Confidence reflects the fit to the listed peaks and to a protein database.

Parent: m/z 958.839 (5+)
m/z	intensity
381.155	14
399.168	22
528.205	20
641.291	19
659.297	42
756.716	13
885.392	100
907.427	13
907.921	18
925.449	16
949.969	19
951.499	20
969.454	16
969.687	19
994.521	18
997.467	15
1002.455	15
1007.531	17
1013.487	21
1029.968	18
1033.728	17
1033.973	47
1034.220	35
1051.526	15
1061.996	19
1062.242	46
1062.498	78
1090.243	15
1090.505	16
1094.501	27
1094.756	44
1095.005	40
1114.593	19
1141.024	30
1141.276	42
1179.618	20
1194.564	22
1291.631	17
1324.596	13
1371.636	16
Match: ETWELEEFREGIEEEDQEEDKNIVVDDITEQKPEPQDDGK
Probability: 0.60
Observed mass: 4789.159 Da
What each peak is:
399.168: b3-H2O+
528.205: b4-H2O+
641.291: b5-H2O+
659.297: b5+
756.716: y20+++
885.392: y8+
907.427: y16++
907.921: y16++ iso1
1013.487: y9+
1371.636: y12+

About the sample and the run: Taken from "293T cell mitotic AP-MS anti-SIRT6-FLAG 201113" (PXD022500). Species sampled: Homo sapiens. Sample conditions: strain: HEK293T; material: cells; treatment: paclitaxel (mitotic arrest); time: mitosis; medium: DMEM with 10% fetal bovine serum; extract: anti-FLAG immunoprecipitation, in-gel digest. Peptides were generated by digestion with trypsin. The peptide ions were fragmented by HCD; the mass spectrometer was Q Exactive HF.